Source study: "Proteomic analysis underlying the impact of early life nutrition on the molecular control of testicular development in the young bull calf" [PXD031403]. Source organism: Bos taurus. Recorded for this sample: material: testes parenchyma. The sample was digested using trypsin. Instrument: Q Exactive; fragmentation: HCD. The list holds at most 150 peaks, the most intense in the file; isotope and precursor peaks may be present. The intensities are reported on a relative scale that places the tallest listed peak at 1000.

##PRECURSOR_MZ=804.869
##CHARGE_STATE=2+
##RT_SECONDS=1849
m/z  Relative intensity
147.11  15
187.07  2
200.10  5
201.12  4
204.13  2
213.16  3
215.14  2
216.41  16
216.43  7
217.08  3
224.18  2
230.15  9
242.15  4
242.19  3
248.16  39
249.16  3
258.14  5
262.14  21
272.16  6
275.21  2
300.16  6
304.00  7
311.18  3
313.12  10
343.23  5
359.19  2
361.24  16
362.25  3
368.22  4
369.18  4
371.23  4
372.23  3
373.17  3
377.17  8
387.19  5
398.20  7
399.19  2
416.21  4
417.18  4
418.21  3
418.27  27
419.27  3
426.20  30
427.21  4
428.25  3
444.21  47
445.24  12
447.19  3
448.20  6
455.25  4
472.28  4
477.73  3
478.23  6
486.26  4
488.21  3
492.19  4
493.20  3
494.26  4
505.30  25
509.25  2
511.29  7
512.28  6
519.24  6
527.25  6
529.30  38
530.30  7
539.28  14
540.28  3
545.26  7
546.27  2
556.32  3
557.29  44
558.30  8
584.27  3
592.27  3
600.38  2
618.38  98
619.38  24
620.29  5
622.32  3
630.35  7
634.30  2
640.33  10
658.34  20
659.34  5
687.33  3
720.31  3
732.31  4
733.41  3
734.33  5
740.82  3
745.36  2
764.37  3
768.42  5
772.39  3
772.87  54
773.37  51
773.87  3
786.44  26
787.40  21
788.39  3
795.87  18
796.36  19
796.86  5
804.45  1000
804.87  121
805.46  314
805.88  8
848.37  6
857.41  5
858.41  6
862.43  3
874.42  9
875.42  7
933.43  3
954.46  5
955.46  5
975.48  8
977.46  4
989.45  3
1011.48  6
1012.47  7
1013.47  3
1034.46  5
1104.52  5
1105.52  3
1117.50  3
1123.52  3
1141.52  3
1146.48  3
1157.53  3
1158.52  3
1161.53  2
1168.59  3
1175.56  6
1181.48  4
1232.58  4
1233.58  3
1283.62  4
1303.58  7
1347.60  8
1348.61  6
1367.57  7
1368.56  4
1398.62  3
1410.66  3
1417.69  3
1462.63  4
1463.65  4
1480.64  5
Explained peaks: y1 147.11; y2 262.14; y3 377.17; y4 448.20; y5 519.24; y6 620.29; y7 734.33; y8 848.37; y9 1034.46; y10 1181.48; y12 1367.57; y13 1480.64; y13^2 740.82; b2 242.19; b4 428.25; b8 989.45; b10 1161.53; b11 1232.58; b12 1347.60; b13 1462.63; y13-NH3^2 732.31; b2-H2O 224.18; b5-CH4SO 511.29; b7-H2O 857.41; b13-CH4SO 1398.62; parent-CH4SO^2 772.87; parent-H2O^2 795.87; parent-NH3^2 796.36; parent^2 804.87; parent-CH4SO^2 iso1 773.37; parent-CH4SO^2 iso2 773.87; b11 iso1 1233.58; y12 iso1 1368.56
Peptide call: KLGEM(ox)WNNTAADDK
Estimated confidence: confident
PTMs: oxidation on M5
Chemical formula: C67H105N19O25S
Monoisotopic mass: 1607.7250 Da
Share of listed intensity explained: 16%
Source protein: High mobility group protein B1 (HMGB1, P10103)
Position in protein: 128-141
Taxon: Bos taurus
Neutral mass: 1607.723 Da
Stretches of unproven order: G3-E4